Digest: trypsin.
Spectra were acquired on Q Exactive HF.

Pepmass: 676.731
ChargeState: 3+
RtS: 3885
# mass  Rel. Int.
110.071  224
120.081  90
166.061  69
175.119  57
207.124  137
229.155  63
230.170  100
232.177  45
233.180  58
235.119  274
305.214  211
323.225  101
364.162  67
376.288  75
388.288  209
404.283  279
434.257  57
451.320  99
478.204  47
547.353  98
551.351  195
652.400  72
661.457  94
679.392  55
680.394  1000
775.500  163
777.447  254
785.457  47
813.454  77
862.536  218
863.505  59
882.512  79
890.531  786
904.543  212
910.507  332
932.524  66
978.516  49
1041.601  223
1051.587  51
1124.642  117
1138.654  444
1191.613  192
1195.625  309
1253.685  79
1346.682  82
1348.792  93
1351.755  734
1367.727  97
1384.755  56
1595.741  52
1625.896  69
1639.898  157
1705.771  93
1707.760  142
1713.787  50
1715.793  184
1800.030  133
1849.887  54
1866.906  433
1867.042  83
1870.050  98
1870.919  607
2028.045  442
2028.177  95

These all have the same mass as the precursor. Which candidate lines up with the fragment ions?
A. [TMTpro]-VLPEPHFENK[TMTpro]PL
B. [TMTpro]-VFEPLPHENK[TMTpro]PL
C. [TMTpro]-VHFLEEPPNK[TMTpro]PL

The answer is B.

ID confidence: 99%
Peak annotations: 110.071 is Imm-H, 120.081 is Imm-F, 207.124 is int. PH-CO, 229.155 is y2, 235.119 is int. PH, 305.214 is cleaved tag, 364.162 is int. PHE, 376.288 is a1, 404.283 is b1, 478.204 is int. PHEN, 547.353 is int. NK[TMTpro], 551.351 is b2, 652.400 is a3, 661.457 is y3, 680.394 is b3, 775.500 is y4, 777.447 is b4, 813.454 is int. HENK[TMTpro], 862.536 is a5, 890.531 is b5, 904.543 is y5, 910.507 is int. PHENK[TMTpro], 1041.601 is y6, 1124.642 is b7, 1138.654 is y7, 1253.685 is b8, 1348.792 is y9, 1367.727 is b9, 1800.030 is b10, 2028.177 is precursor